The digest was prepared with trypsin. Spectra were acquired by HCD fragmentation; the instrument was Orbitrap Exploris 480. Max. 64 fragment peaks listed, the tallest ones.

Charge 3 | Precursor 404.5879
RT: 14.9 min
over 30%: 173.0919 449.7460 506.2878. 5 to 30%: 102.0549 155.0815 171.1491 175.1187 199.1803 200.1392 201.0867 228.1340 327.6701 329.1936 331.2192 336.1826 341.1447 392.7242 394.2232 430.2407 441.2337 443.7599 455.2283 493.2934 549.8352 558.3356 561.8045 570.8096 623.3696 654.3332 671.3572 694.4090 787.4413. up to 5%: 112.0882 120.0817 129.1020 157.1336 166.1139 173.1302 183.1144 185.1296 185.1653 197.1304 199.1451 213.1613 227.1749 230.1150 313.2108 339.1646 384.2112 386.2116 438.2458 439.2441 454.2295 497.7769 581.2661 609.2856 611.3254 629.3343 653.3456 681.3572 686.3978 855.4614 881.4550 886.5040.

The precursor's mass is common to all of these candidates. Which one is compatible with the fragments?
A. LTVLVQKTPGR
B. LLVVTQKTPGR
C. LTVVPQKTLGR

Option B.

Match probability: 0.99
Peak identities:
y1+	175.12
a2+	199.18
y7+	787.44
y9++	493.29
y7++	394.22
y4+	430.24
y8++	443.76
y5+	558.34
y10++	549.84
y3+	329.19
b2+	227.17
y6+	686.40
y8+	886.50
immonium R-NH3	112.09